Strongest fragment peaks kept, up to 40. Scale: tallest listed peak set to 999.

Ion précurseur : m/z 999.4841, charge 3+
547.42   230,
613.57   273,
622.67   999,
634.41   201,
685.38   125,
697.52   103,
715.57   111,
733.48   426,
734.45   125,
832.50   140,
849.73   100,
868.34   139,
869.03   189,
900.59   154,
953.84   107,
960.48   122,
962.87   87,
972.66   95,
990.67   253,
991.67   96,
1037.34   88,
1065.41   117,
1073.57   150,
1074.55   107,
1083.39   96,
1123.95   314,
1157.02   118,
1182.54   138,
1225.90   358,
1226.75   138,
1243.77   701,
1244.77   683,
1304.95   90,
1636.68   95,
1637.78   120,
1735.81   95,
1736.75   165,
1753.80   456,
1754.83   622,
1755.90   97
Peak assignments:
  547.42 y5
  634.41 y6 +S
  733.48 y7 +V
  990.67 y10 +GTV
  1243.77 y13 +PGV
  622.67 y13++
  962.87 y19++
  1157.02 y22++ +FQI
  685.38 b6
  960.48 b8 +FQ
  1073.57 b9 +I
  1753.80 b15
  1182.54 b22++
  1225.90 b23++ +S
  1304.95 b25++ +GT
  972.66 y10-H2O
  1637.78 b14-NH3
  1735.81 b15-H2O
  1736.75 b15-NH3
  1123.95 b21-H2O++
  715.57 y15++ or y7-H2O
  832.50 y8 or b7
  1083.39 y21++ or b20++
  734.45 y7 13C
  991.67 y10 13C
  1074.55 b9 13C
  1244.77 y13 13C
Rank 1: EEEPAEFQIDDTYSVPGVGTVVSGTTLR (confidence 90%)
Mods: none
Molecular formula: C130H202N32O49
Mass error: +0.2 ppm
Bonds covered: 9 of 27
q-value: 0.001
Protein match: GTP-binding protein 1 (GTPBP1, O00178)
Residues: 391-418
Protein's organism: Homo sapiens
Order not fixed by the main ion series: E1-E6, F7-Q8, D10-V15, P16-V18, G19-V21, G24-T25, T26-R28

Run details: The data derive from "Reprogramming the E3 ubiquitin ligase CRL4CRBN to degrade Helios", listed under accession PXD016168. The sample comes from Homo sapiens. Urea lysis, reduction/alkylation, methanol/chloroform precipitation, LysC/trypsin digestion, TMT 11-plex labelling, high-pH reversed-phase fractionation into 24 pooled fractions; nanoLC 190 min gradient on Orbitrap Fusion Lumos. Conditions of this sample: run type: fraction series; strain: Jurkat; material: cells; health: T-cell acute lymphoblastic leukemia cell line; time: 4 hours; tmt channels: vehicle (DMSO) x3, ALV1 1 µM, ALV2 1 µM; fraction: 13. Digestion: trypsin. Fragmentation by CID; spectra measured on Orbitrap Fusion Lumos. MS2 resolution: low (0.5 m/z tolerance).